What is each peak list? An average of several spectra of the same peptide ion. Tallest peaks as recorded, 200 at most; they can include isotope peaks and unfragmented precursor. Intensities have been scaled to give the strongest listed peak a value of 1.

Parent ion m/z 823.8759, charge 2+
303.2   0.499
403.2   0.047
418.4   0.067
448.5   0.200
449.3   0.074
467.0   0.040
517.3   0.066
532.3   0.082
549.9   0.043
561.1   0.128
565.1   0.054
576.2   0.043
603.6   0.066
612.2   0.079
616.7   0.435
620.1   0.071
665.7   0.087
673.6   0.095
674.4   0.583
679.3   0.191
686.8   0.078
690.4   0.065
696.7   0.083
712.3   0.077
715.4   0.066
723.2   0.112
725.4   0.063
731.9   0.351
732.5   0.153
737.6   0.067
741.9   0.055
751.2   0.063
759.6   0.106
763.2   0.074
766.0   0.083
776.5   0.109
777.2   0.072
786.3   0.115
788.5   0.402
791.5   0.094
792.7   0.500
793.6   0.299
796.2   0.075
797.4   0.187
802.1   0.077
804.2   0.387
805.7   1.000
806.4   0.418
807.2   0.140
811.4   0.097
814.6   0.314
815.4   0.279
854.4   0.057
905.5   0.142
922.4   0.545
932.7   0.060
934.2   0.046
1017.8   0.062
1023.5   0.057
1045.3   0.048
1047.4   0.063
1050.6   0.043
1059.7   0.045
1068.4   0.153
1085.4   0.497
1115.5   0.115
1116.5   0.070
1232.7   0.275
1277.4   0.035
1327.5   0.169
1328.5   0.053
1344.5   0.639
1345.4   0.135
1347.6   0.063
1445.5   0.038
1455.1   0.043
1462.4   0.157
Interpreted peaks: 303.2 [y2 +KR], 532.3 [y4 +ND], 679.3 [y5 +F], 922.4 [y7 +EN], 1085.4 [y8 +Y], 1232.7 [y9 +F], 616.7 [y9^2], 1347.6 [y10 +D], 674.4 [y10^2], 731.9 [y11^2 +D], 788.5 [y12^2 +I], 725.4 [b6], 854.4 [b7 +E], 1115.5 [b9 +NF], 1344.5 [b11 +ND], 1068.4 [y8-NH3], 1445.5 [y11-NH3], 1327.5 [b11-NH3], 814.6 [prec-H2O^2], 1116.5 [b9 13C], 1328.5 [b11-NH3 13C], 1345.4 [b11 13C]
Possible peptides:
  AIDDFYENFNDKR (99%)
Modifications: none
Formula: C73H103N19O25
Protein: Clathrin light chain (clc1, Q9USP6)
Location: 141-153
Organism: Schizosaccharomyces pombe
Residues whose order the peaks leave open: N10-D11, K12-R13

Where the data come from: Biological source: Schizosaccharomyces pombe. Spectra were acquired by CID fragmentation. Expect fragment mass errors of up to 0.5 m/z.